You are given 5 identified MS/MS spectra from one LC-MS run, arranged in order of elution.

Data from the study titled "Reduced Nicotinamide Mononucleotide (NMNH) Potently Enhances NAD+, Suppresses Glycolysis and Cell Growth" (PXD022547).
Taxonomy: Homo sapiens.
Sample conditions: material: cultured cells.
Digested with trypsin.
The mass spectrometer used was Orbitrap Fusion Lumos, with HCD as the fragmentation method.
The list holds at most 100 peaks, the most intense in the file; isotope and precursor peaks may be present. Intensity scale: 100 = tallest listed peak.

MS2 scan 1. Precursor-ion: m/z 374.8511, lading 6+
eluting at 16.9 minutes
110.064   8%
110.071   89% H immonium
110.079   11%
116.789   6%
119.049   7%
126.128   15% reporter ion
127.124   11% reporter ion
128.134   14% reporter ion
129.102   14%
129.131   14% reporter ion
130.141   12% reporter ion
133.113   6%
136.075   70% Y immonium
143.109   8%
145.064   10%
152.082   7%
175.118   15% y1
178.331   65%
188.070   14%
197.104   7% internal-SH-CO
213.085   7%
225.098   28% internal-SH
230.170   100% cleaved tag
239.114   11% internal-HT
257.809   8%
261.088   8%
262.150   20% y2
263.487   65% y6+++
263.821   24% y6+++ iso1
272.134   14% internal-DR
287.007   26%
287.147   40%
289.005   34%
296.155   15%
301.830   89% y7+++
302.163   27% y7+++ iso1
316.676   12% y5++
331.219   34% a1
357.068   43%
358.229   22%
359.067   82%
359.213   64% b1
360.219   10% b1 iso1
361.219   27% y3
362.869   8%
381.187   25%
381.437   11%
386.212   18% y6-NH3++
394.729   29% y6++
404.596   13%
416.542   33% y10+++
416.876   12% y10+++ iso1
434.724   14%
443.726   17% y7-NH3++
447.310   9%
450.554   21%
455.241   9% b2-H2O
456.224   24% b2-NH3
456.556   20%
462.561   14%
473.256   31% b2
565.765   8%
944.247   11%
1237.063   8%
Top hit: (+229.16)-ENYSHHTQDDRRDVSR [99%]
Monoisotopic mass: 2243.0631 Da
Precursor mass error: -0.1 ppm
Species: Homo sapiens

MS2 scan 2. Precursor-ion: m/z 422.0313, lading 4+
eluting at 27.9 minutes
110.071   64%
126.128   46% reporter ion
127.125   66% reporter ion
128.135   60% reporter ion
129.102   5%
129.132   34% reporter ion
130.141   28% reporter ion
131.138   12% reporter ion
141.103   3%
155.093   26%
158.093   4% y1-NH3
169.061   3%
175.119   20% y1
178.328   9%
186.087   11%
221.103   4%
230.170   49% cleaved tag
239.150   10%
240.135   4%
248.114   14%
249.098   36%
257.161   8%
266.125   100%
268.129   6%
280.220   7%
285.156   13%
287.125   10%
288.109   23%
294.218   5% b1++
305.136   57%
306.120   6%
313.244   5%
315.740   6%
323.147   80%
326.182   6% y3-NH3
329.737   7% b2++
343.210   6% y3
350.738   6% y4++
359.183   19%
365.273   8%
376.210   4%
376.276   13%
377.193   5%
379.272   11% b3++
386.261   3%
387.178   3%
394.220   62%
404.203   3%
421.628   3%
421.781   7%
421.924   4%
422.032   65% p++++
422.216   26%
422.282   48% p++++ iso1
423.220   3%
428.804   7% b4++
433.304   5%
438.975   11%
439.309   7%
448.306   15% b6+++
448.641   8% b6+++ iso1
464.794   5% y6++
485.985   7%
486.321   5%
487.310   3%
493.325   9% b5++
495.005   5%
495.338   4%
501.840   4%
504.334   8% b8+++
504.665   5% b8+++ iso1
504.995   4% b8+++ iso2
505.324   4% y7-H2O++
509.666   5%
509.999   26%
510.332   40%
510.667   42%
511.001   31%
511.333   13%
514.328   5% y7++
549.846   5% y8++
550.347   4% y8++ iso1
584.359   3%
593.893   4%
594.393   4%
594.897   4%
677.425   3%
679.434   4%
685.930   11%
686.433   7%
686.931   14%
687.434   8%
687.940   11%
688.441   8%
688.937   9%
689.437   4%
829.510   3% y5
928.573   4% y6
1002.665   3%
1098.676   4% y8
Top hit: (+229.16)-K(+229.16)AVVEK(+229.16)PAR [90%]
Monoisotopic mass: 1684.0968 Da
Precursor mass error: -0.4 ppm
Species: Homo sapiens

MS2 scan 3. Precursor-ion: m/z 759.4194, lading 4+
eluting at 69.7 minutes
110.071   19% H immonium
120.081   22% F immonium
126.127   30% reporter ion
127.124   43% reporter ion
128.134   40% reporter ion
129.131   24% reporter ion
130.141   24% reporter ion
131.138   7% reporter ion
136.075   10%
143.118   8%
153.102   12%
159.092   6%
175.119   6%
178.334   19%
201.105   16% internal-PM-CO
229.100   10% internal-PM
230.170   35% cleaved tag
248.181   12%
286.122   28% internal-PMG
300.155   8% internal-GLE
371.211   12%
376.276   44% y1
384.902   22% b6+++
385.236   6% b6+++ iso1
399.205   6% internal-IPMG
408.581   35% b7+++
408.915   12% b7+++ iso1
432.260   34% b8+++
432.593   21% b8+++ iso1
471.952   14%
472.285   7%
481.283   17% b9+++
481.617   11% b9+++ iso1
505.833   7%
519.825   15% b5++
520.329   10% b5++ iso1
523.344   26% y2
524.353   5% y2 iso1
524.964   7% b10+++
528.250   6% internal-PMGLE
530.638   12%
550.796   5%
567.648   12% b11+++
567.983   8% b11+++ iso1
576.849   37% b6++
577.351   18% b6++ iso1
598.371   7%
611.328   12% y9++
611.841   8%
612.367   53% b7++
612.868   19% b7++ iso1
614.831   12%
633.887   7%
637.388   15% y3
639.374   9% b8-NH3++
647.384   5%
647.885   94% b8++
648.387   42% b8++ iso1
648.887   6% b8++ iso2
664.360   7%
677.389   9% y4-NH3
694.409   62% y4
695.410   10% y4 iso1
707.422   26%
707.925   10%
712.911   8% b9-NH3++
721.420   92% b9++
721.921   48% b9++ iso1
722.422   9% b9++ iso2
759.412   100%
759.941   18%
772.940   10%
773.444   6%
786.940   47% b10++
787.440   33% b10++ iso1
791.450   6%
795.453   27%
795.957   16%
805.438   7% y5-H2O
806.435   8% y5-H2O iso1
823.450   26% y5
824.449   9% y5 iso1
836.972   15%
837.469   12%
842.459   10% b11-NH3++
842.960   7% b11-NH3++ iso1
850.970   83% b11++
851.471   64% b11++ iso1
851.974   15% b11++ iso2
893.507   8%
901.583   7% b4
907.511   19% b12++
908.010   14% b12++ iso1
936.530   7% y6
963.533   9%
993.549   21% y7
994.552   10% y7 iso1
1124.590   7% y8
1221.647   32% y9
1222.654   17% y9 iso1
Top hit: (+229.16)-SK(+229.16)LNHNAAFMQIPMGLEGNFK(+229.16) [99%]
Monoisotopic mass: 3033.6501 Da
Precursor mass error: -0.5 ppm
Species: Homo sapiens

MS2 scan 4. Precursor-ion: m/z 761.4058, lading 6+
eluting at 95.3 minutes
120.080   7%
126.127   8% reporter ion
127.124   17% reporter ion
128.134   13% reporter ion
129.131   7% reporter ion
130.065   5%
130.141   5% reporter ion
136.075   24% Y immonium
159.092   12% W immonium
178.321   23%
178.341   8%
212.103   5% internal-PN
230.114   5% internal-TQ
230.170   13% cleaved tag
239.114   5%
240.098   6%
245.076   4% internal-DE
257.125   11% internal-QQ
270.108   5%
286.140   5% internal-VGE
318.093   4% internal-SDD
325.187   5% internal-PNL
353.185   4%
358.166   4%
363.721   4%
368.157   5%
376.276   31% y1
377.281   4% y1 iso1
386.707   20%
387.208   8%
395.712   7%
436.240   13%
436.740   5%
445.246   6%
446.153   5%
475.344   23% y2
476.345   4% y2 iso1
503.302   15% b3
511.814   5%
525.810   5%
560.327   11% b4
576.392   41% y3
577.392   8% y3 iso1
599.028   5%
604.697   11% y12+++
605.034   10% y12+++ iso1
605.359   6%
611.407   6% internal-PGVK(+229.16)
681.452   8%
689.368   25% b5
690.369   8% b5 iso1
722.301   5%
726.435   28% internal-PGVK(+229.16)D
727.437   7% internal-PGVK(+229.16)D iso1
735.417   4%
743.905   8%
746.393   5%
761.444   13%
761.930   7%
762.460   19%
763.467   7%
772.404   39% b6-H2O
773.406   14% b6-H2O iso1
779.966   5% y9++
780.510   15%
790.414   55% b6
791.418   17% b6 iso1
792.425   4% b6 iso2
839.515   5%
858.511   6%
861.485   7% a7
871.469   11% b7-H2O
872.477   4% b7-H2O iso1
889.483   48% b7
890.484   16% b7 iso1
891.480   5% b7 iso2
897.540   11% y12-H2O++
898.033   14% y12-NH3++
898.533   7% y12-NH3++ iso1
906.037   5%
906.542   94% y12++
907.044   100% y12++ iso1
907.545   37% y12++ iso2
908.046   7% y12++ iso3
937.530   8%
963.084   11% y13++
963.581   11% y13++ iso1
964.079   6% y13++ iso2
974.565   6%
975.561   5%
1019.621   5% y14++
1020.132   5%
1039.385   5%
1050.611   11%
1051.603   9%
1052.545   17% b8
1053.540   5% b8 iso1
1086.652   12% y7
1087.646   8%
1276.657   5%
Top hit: (+229.16)-SSVGETVYGGSDELSDDITQQQLLPGVK(+229.16)DPNLWTVK(+229.16) [99%]
Monoisotopic mass: 4562.4001 Da
Precursor mass error: -2.0 ppm
Species: Homo sapiens

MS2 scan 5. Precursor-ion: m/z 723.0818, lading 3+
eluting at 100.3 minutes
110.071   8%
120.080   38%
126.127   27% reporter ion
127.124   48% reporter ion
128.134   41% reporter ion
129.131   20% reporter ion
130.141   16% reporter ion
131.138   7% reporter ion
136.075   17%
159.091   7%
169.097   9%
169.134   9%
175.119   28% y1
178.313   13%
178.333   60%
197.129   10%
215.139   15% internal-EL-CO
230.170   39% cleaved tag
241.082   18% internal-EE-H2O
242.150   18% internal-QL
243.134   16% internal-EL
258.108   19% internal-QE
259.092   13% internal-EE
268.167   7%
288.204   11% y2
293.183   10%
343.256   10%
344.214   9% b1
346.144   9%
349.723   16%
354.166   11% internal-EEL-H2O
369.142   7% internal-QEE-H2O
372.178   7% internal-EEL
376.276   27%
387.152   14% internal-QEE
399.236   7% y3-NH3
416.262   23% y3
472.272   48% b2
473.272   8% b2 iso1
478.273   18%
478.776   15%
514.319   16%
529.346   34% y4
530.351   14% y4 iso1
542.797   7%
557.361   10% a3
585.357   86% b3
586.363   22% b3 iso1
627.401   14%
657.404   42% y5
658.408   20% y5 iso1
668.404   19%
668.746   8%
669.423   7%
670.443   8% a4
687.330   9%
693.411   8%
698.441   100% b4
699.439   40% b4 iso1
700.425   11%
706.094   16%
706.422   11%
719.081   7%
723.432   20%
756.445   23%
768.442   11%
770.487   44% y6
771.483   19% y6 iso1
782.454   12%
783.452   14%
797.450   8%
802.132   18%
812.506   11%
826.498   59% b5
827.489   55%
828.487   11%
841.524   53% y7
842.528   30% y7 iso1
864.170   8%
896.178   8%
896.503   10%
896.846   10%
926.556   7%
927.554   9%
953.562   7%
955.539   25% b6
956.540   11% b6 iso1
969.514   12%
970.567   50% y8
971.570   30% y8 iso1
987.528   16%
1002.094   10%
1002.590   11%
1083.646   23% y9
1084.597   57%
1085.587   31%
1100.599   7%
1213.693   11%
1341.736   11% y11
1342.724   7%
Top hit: (+229.16)-NQLLQEELEALQLQLR [99%]
Monoisotopic mass: 2166.2211 Da
Precursor mass error: +1.1 ppm
Species: Homo sapiens